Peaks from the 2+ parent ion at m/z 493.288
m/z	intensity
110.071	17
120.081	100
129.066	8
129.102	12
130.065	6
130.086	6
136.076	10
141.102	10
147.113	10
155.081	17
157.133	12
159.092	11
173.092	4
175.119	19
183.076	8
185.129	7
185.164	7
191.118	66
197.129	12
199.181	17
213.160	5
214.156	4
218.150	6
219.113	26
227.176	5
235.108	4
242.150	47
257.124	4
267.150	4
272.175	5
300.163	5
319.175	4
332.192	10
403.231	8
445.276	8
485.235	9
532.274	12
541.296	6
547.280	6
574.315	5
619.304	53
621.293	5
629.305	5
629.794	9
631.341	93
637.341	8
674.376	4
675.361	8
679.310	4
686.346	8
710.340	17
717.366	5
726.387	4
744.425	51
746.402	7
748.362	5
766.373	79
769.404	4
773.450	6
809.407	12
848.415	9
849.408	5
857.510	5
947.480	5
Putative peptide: GALLGEINAK
Estimated probability: 0.99
Competing matches: none found
PTMs: none | Molecular formula: C43H76N12O14 | Precursor neutral mass: 984.561 Da | Order not fixed by the main ion series: G1-A2
Peak annotations:
b2+	129.066
y1-H2O+	129.102
y1-NH3+	130.086
y1+	147.113
a3+	214.156
y2+	218.150
b3+	242.150
y3+	332.192
y4+	445.276
b6+	541.296
y5+	574.315
y6+	631.341
y7+	744.425
y8+	857.510
Likely also present: AFFSEVER [z=2] - y1+ 175.119, b2+ 219.113, y3+ 403.231, y4+ 532.274, y5+ 619.304, y6+ 766.373

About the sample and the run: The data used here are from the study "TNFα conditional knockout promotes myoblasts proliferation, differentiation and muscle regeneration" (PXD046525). The sample was taken from Mus musculus. Sample details: material: primary myoblasts; genotype: floxed control (Tnf flox); time: 2 days differentiation; extract: cytoplasmic protein fraction. Digested with trypsin. How were the spectra acquired? On Orbitrap Exploris 480, using HCD.